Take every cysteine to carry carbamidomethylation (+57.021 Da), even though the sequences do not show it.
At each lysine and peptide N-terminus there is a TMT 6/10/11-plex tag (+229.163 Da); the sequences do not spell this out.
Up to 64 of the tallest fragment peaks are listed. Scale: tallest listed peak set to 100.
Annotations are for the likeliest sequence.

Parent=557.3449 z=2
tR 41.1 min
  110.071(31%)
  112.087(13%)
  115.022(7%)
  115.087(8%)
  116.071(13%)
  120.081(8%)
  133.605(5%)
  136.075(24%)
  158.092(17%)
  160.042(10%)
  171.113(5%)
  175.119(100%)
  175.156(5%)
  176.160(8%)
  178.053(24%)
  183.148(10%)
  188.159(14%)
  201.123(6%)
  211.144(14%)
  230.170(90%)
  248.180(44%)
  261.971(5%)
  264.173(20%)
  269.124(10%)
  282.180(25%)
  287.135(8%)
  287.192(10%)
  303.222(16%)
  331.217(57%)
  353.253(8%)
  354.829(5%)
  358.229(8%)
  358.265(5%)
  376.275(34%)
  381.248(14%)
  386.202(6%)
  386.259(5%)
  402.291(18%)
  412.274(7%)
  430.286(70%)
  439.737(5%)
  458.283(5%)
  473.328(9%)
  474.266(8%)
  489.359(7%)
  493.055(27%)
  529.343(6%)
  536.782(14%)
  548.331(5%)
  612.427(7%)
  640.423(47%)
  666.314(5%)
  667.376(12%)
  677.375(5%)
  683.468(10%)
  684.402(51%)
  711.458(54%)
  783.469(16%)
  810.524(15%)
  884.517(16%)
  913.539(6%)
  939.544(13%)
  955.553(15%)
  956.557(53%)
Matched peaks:
- y1, 175.119
- y4, 474.266
- y6, 684.402
- y7, 783.469
- b1, 331.217
- b2, 430.286
- b4, 640.423
- b5, 711.458
- b6, 810.524
- y1-NH3, 158.092
- y2-NH3, 287.135
- y3-NH3, 386.202
- y6-NH3, 667.376
- b2-H2O, 412.274
- a1, 303.222
- a2, 402.291
- a4, 612.427
- a5, 683.468
- internal AV, 171.113
- internal PL-CO, 183.148
- internal PL, 211.144
- internal PLA, 282.180
- internal VPLA, 381.248
- immonium R-NH3, 112.087
- tag ion, 230.170
Likeliest peptide: TVPLAVER 98%
Calculated mass: 1112.6756 Da
Error: -0.4 ppm
Backbone bonds with an ion: 6 of 7
Order not fixed by the main ion series: P3-L4

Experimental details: Protein digestion was performed with trypsin.